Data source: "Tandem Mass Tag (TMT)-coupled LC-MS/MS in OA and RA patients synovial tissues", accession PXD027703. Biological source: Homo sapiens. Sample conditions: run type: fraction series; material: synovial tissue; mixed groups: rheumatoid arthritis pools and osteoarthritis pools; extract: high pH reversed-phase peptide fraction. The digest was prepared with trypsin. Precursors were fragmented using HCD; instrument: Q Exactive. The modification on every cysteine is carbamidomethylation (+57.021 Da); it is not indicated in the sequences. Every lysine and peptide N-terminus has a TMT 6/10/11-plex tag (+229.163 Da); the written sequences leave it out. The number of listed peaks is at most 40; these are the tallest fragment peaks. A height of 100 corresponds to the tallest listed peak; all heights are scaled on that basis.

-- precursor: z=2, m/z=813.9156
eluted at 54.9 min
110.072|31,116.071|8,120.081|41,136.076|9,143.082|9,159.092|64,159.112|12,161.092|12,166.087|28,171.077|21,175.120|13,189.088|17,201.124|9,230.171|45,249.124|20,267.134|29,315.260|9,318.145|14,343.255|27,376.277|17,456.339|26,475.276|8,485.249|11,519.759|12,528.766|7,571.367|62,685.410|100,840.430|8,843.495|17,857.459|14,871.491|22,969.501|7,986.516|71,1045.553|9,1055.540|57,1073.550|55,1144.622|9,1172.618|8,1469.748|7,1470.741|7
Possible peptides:
- LLDNWDSVTSTF, 99%
Calculated mass: 1625.8140 Da
Intensity explained: 80%
Bonds covered: 10 of 11
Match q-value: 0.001
Measured neutral mass: 1625.817 Da
Stretches of unproven order: T9-S10
Fragment ions: b4 at 685.410 | b6 at 986.516 | Imm-W at 159.092 | b3 at 571.367 | b7-H2O at 1055.540 | b7 at 1073.550 | whole tag at 230.171 | Imm-F at 120.081 | y2 at 267.134 | y1 at 166.087 | b1 at 343.255 | b2 at 456.339 | b5 at 871.491 | int TS-H2O at 171.077 | y2-H2O at 249.124 | a5 at 843.495 | int TS at 189.088 | int TS-CO at 161.092 | a7 at 1045.553 | a8 at 1144.622 | int VT at 201.124 | a1 at 315.260 | b8 at 1172.618